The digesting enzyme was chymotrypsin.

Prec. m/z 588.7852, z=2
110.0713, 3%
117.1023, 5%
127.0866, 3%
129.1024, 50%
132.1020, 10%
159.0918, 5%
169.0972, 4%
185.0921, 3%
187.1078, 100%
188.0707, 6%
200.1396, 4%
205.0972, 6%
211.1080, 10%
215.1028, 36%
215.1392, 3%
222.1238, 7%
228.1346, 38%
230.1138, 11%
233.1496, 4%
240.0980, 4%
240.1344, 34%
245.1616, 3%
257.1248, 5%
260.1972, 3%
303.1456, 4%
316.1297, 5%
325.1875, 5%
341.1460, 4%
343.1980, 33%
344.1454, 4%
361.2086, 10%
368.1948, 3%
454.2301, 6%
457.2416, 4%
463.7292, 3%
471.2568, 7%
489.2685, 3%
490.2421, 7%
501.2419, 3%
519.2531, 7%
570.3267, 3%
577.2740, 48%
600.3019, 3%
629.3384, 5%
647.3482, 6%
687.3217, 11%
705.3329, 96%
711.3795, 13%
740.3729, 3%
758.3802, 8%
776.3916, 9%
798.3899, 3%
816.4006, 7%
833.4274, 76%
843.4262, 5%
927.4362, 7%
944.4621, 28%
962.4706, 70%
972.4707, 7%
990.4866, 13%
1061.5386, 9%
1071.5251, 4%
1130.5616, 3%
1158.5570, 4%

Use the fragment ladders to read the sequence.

Neutral mass 1175.556 Da (precursor m/z 588.7852, 2+).

We read the y series from the C-terminus, starting from water plus a proton (19.018):
y1 205.0972: +186.0794 = W
y3 490.2421: +285.1449 = tentatively E + R, or V + W, order unknown
y4 577.2740: +87.0319 = S
y5 705.3329: +128.0589 = Q
y6 833.4274: +128.0945 = K
y7 962.4706: +129.0432 = E
y8 1061.5386: +99.0680 = V
What is left from the last y ion to MH+: 115.02 = D

b ladder as read from the N-terminus, with a proton (1.007) as the base:
b2 215.1028: +214.0955 = tentatively D + V, order unknown
b3 344.1454: +129.0426 = E
b5 600.3019: +256.1565 = tentatively K + Q, order unknown
b7 843.4262: +243.1243 = tentatively D + K, or R + S, order unknown
b8 972.4707: +129.0445 = E
Beyond the last b ion, up to the whole peptide (MH+, less water): 186.08 = W

Given the precursor mass, the b ion at 843.4262 and the y ion at 490.2421 break bonds that are 156.10 apart: R

The matched peptide is DVEKQSREW, calculated mass 1175.557 Da.

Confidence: firm
Ion assignments:
immonium W: 159.0918
a2: 187.1078
y1: 205.0972
b2: 215.1028
y2-H2O: 316.1297
b3: 344.1454
b4-H2O: 454.2301
y3: 490.2421
internal QSRE: 501.2419
y4: 577.2740
b5: 600.3019
y5: 705.3329
y6-NH3: 816.4006
y6: 833.4274
b7: 843.4262
y7-H2O: 944.4621
y7: 962.4706
b8: 972.4707
y8: 1061.5386